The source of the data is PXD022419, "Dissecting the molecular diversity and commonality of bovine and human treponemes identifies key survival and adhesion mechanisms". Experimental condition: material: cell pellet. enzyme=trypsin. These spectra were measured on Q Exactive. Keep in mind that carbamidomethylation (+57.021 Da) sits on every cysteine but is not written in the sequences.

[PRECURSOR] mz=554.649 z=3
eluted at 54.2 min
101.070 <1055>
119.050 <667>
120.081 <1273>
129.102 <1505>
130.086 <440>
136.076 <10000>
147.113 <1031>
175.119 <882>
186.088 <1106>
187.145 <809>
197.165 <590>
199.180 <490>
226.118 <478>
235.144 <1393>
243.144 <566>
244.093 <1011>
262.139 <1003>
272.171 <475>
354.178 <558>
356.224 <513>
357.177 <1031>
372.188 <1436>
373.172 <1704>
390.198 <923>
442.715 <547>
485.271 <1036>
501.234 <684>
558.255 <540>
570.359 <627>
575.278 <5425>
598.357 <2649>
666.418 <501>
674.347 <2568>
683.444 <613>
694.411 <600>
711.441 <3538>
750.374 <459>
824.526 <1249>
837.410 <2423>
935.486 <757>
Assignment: KNELLLIYVGQQDK via the M+1 peak (90%)
PTMs: none
Molecular formula: C75H125N19O23
Share of listed intensity explained: 84%
Cleavages seen: 11 of 13
Measured neutral mass: 1660.925 Da (M+1 peak)
Peak assignments: 101.070 -> imm. Q; 129.102 -> y1-H2O; 130.086 -> y1-NH3; 136.076 -> imm. Y; 147.113 -> y1; 186.088 -> GQ internal; 226.118 -> b2-NH3; 243.144 -> b2; 244.093 -> NE internal; 262.139 -> y2; 354.178 -> b3-H2O; 356.224 -> b6²⁺; 357.177 -> NEL internal; 372.188 -> b3; 373.172 -> y3-NH3; 390.198 -> y3; 485.271 -> b4; 501.234 -> y4-NH3; 558.255 -> y5-NH3; 570.359 -> a5; 575.278 -> y5; 598.357 -> b5; 674.347 -> y6; 683.444 -> a6; 694.411 -> b6-NH3; 711.441 -> b6; 824.526 -> b7; 837.410 -> y7